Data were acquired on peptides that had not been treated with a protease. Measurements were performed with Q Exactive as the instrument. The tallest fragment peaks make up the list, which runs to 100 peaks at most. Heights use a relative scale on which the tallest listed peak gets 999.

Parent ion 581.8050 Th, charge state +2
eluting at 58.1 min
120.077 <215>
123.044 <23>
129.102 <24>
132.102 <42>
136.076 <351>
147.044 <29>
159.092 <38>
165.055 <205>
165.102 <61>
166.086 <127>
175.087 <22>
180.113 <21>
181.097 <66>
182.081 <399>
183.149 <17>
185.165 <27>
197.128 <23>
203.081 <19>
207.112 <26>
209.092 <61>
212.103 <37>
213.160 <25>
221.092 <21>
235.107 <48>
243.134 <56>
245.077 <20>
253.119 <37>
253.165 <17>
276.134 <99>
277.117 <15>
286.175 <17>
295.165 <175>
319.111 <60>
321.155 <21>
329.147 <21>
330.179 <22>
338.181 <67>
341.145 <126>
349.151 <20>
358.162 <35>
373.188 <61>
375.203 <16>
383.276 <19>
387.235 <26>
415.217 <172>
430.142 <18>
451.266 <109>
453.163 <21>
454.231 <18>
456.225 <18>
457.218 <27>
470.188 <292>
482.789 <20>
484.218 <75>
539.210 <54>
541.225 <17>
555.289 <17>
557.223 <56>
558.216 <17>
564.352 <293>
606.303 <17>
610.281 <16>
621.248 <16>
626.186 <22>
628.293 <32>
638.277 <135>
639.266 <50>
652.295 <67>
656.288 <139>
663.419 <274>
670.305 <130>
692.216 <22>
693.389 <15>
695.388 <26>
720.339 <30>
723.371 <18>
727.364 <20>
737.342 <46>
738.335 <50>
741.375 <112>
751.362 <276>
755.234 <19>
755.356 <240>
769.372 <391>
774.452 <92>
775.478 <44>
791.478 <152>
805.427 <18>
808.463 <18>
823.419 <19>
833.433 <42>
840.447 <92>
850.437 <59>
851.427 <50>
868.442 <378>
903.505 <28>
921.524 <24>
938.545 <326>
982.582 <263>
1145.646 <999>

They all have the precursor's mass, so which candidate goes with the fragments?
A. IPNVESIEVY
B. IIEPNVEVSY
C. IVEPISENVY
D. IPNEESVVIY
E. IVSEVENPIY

Option D.

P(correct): 0.99
Peak annotations: 136.076 imm. Y | 182.081 y1 | 183.149 a2 | 286.175 internal SVV | 295.165 y2 | 341.145 internal PNE | 415.217 internal ESVV | 454.231 b4 | 470.188 internal PNEE | 557.223 internal PNEES | 652.295 b6-H2O | 656.288 internal PNEESV | 670.305 b6 | 741.375 a7 | 751.362 b7-H2O | 769.372 b7 | 840.447 a8 | 850.437 b8-H2O | 868.442 b8